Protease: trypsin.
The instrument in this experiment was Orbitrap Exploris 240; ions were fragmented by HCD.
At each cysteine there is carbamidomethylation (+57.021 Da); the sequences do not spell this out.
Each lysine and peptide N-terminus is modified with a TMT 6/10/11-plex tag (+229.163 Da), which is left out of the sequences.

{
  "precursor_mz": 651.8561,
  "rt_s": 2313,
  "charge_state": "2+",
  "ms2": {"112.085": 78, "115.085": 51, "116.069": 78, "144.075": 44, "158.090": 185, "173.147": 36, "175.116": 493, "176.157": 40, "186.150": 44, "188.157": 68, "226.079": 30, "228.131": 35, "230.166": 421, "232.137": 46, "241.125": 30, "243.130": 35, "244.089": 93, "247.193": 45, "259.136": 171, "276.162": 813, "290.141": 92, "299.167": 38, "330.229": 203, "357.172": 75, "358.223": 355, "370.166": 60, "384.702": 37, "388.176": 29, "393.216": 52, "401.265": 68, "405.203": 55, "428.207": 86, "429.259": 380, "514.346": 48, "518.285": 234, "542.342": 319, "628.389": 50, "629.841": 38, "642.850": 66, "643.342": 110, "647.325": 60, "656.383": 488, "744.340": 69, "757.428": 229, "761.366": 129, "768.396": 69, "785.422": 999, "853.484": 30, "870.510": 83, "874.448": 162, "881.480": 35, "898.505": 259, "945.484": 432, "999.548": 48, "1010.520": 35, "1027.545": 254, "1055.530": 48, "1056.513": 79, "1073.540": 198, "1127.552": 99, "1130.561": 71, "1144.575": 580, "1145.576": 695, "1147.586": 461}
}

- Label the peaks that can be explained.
  175.116 [y1 +R], 276.162 [y2 +T], 405.203 [y3 +E], 518.285 [y4 +I], 647.325 [y5 +E], 761.366 [y6 +N], 874.448 [y7 +L], 945.484 [y8 +A], 358.223 [b1 +Q], 429.259 [b2 +A], 542.342 [b3 +L], 656.383 [b4 +N], 785.422 [b5 +E], 898.505 [b6 +I], 1027.545 [b7 +E], 158.090 [y1-17], 259.136 [y2-17], 388.176 [y3-17], 744.340 [y6-17], 768.396 [b5-17], 881.480 [b6-17], 1010.520 [b7-17], 330.229 [a1], 401.265 [a2], 514.346 [a3], 628.389 [a4], 757.428 [a5], 870.510 [a6], 999.548 [a7], 642.850 [precursor-18(2+)], 643.342 [precursor-17(2+)], 226.079 [int NE-18], 228.131 [int LN], 243.130 [int EI], 244.089 [int NE], 299.167 [int ALN], 357.172 [int LNE], 428.207 [int ALNE], 112.085 [Imm-R-17], 230.166 [whole tag]

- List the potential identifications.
  QALNEIETR (very high)

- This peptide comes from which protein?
  Syntaxin-1B (Stx1b, P61264), residues 189 to 197.